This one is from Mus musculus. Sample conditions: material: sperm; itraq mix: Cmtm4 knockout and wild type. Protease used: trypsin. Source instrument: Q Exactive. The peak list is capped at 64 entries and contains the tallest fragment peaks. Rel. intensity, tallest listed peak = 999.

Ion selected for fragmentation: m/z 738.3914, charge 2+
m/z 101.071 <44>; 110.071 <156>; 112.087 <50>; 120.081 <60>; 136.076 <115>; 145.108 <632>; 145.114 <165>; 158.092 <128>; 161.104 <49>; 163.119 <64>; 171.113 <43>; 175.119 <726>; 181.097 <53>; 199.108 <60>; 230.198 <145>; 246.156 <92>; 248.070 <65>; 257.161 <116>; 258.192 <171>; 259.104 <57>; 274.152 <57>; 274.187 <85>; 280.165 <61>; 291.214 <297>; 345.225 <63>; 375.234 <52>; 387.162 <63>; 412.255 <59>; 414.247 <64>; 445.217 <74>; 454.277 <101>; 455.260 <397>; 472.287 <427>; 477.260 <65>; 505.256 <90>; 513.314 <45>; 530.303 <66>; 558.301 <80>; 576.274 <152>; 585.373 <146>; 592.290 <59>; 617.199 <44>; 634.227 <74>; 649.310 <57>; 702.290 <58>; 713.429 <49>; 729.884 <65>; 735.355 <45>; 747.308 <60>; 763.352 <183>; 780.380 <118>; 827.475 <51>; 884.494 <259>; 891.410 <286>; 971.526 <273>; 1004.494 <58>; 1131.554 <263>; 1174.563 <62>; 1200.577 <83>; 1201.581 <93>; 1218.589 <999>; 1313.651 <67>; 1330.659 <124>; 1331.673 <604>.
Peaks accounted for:
  175.12 y1 +R
  274.19 y2 +V
  375.23 y3 +T
  472.29 y4 +P
  585.37 y5 +L
  713.43 y6 +Q
  827.48 y7 +N
  884.49 y8 +G
  971.53 y9 +S
  1131.55 y10 +C(cam)
  1218.59 y11 +S
  258.19 b1 +(itraq4)-I
  345.23 b2 +S
  505.26 b3 +C(cam)
  592.29 b4 +S
  649.31 b5 +G
  763.35 b6 +N
  891.41 b7 +Q
  1004.49 b8 +L
  158.09 y1-17
  257.16 y2-17
  454.28 y4-18
  455.26 y4-17
  1200.58 y11-18
  230.20 a1
  477.26 a3
  735.36 a6
  729.88 precursor-17^2
  171.11 int PT-28
  181.10 int PT-18
  199.11 int PT
  248.07 int SC(cam)
  259.10 int SGN
  387.16 int SGNQ
  101.07 imm Q
  112.09 imm R-17
  145.11 tag ion
  1201.58 y11-18 isotope
Ranked matches:
1. (itraq4)-ISC(cam)SGNQLPTVR 0.99
Mods: an iTRAQ 4-plex tag on the N-terminus and carbamidomethylation on C3
Share of listed intensity explained: 70%
Bond coverage: 11 of 11
Measured neutral mass: 1474.768 Da
Stretches of unproven order: none